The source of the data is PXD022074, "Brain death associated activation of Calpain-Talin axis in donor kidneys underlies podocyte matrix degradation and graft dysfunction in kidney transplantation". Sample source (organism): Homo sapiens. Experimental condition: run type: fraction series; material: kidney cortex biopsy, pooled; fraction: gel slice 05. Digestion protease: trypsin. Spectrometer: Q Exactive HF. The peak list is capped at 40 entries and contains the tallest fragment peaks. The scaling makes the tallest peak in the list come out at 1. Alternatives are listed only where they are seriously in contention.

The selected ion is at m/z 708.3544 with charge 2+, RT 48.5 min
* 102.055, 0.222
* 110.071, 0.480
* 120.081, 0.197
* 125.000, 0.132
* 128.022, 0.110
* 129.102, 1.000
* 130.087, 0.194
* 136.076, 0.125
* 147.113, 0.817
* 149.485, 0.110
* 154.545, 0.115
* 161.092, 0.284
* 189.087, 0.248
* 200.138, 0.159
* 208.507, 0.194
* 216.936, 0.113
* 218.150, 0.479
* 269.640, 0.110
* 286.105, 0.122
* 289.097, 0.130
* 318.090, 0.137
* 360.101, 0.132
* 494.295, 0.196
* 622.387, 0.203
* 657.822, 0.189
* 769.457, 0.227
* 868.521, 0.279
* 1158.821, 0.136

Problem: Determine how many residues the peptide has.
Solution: Residue count: 12.

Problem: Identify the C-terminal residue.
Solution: It is lysine (K).

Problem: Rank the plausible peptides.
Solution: TSDDEVFKYLAK
Match confidence: very strong, 99%
Could also be: n/a

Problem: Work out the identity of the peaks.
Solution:
102.055 imm(E)
120.081 imm(F)
129.102 y(1)-H2O
130.087 y(1)-NH3
136.076 imm(Y)
147.113 y(1)
161.092 a(2)
189.087 b(2)
200.138 y(2)-H2O
218.150 y(2)
286.105 b(3)-H2O
318.090 internal SDD
360.101 internal DDE
494.295 y(4)
622.387 y(5)
657.822 y(11)++
769.457 y(6)
868.521 y(7)

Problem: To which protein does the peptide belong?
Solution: Carboxypeptidase D (CPD, O75976), residues 282 to 293.

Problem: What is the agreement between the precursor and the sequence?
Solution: The error is -2.7 ppm, given a calculated m/z of 708.3563.